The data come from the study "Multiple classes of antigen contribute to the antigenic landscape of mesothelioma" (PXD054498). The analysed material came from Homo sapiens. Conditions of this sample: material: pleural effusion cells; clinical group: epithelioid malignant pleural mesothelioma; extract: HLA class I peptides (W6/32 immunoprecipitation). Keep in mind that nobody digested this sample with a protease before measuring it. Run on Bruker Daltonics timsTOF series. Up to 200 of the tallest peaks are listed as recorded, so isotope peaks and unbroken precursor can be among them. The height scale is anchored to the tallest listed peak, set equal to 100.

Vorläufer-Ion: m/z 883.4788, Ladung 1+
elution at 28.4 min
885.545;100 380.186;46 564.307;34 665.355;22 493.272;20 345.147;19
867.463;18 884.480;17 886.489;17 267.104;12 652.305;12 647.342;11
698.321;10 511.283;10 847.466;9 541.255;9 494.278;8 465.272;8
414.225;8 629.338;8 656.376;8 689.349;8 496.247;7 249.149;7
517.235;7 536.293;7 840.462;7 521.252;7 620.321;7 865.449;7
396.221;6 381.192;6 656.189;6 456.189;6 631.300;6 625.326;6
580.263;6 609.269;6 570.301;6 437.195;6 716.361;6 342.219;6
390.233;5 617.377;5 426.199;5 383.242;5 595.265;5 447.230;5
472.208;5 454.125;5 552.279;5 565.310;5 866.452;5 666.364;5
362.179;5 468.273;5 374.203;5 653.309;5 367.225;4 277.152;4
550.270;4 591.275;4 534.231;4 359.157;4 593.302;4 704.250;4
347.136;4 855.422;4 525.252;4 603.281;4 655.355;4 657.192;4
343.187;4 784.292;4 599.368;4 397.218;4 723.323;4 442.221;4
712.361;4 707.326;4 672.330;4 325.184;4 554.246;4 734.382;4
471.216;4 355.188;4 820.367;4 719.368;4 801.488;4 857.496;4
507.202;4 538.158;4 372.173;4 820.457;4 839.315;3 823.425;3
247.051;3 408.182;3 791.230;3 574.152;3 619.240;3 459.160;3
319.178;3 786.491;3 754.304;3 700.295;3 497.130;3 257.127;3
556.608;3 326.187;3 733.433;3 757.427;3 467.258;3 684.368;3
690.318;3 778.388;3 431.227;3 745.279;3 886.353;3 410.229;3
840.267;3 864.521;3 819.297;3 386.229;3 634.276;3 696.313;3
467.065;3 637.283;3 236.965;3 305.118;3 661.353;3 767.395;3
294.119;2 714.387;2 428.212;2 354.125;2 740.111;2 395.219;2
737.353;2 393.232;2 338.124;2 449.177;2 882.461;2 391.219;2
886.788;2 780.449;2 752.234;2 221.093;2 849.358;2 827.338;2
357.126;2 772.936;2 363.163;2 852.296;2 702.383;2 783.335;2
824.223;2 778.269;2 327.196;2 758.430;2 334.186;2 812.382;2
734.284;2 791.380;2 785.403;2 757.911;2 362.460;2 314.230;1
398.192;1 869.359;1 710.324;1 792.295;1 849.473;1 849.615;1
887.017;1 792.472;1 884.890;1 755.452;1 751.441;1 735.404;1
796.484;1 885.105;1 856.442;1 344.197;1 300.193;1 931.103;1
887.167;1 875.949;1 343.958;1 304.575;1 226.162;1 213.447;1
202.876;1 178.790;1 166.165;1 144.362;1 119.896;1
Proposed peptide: EHLLATSL - 0.99
Modified residues: none; Monoisotopic mass: 882.4811 Da; Error: -10.8 ppm; Cleavages seen: 5 of 7; Species: Homo sapiens; Neutral mass: 882.472 Da
Fragment assignments:
b2	267.104
b3	380.186
b3 iso1	381.192
y4	391.219
a4	465.272
b4	493.272
b4 iso1	494.278
b5	564.307
b5 iso1	565.310
y6-H2O	599.368
y6	617.377
b6-H2O	647.342
b6	665.355
b6 iso1	666.364
b7-H2O	734.382
p-H2O	865.449
p-H2O iso1	866.452